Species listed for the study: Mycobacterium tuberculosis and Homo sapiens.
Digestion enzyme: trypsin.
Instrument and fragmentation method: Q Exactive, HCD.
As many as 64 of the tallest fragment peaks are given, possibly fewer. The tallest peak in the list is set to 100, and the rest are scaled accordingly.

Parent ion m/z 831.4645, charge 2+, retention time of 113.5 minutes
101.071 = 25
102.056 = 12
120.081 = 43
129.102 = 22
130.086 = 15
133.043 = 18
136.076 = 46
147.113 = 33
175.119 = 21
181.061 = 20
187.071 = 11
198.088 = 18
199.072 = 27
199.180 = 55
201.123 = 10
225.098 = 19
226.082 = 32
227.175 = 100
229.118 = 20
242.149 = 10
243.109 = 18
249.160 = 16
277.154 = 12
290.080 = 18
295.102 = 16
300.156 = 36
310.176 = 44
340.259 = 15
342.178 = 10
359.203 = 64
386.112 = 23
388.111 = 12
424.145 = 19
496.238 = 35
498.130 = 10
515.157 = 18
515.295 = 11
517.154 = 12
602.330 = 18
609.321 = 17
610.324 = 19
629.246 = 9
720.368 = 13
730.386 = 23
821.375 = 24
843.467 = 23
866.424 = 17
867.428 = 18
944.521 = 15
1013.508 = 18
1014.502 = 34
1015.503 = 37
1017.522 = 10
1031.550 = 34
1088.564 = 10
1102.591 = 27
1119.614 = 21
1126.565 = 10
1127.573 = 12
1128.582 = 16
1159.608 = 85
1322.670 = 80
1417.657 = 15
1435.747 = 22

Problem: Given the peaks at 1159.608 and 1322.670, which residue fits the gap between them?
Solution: Subtraction gives 163.062, which matches the residue mass of tyrosine (Y) (163.063).

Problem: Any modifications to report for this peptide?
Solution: Nope.

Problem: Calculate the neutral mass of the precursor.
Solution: Neutral mass = 2 × (m/z − 1.00728) = 1660.914 Da.

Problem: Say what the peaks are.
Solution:
| m/z | ion |
|---|---|
| 175.119 | y1 |
| 359.203 | y3 |
| 515.295 | y5 |
| 602.330 | y6 |
| 730.386 | y7 |
| 843.467 | y8 |
| 1017.522 | y10 |
| 1088.564 | y11 |
| 1159.608 | y12 |
| 1322.670 | y13 |
| 1435.747 | y14 |
| 227.175 | b2 |
| 340.259 | b3 |
| 342.178 | y3-NH3 |
| 199.180 | a2 |
| 101.071 | Imm-Q |
| 136.076 | Imm-Y |

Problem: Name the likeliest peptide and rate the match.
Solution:
  LLIYAASSLQSGVPSR - 99%

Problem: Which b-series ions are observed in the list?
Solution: b2 and b3.